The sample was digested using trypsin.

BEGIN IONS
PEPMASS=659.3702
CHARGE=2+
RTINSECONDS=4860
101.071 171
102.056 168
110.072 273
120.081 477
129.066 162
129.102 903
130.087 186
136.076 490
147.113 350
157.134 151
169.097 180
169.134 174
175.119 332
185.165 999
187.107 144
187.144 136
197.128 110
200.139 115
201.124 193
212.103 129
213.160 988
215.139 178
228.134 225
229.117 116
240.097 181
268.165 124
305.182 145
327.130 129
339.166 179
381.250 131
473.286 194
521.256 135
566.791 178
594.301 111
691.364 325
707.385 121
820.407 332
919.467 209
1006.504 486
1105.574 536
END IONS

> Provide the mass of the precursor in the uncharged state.
From (m/z − 1.00728) × 2 we get 1316.726 Da.

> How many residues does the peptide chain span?
A total of 13 residues.

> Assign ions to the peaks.
147.113 -> y1 +K, 305.182 -> y3 +GT, 521.256 -> y5 +TD, 691.364 -> y7 +GL, 820.407 -> y8 +E, 919.467 -> y9 +V, 1006.504 -> y10 +S, 1105.574 -> y11 +V, 213.160 -> b2 +IV, 129.102 -> y1-H2O, 130.087 -> y1-NH3, 381.250 -> b4-H2O, 185.165 -> a2, 169.097 -> int VS-H2O, 187.107 -> int VS, 187.144 -> int LT-CO, 197.128 -> int LT-H2O, 201.124 -> int VE-CO, 215.139 -> int LT, 229.117 -> int VE, 102.056 -> imm. E

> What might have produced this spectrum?
IVVSVEGLTDGTK [0.90]

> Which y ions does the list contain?
y1, y3, y5, y7, y8, y9, y10 and y11.

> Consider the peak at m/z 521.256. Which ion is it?
What appears at m/z 521.256 is y5, namely the last 5 residues (TDGTK), charge 1+.

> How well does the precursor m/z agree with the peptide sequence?
Calculation gives m/z 659.3666, hence an error of +5.4 ppm.